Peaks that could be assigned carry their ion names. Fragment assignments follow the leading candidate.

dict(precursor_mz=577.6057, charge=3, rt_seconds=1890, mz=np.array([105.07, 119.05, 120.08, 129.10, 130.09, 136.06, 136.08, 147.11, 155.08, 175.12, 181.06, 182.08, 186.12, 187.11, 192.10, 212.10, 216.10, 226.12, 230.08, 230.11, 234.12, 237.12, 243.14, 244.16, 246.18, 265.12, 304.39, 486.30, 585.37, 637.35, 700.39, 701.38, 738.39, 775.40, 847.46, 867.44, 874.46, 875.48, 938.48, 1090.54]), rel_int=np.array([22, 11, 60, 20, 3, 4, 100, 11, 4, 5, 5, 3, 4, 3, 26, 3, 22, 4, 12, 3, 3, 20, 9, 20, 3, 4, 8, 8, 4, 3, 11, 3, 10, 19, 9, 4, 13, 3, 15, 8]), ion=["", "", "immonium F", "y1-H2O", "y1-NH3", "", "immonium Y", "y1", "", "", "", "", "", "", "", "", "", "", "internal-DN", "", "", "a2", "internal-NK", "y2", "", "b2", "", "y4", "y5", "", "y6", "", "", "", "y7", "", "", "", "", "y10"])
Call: YTDNFGDAFDVNKPK
Match confidence: confident
Modified residues: none | Elemental formula: C78H111N19O26 | Calculated monoisotopic mass: 1729.7948 Da | Error: +0.3 ppm | Backbone bonds with an ion: 8 of 14 | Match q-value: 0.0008 | Source protein: Uncharacterized protein (PCOR1329_LOCUS34904, A0ABN9T2F6) | Protein positions: 394-408 | Neutral mass: 1729.795 Da | Stretches of unproven order: Y1-T2, D3-F5, G6-A8, N12-K13

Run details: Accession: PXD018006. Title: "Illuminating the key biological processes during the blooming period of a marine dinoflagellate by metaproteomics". The material is from Prorocentrum donghaiense. Sample details: material: cells (field phytoplankton); setting: coastal sea, dinoflagellate bloom area; extract: tryptic peptides, high-pH reversed-phase fraction. Digestion protease: trypsin. Fragment spectra were generated by HCD and measured on Q Exactive HF.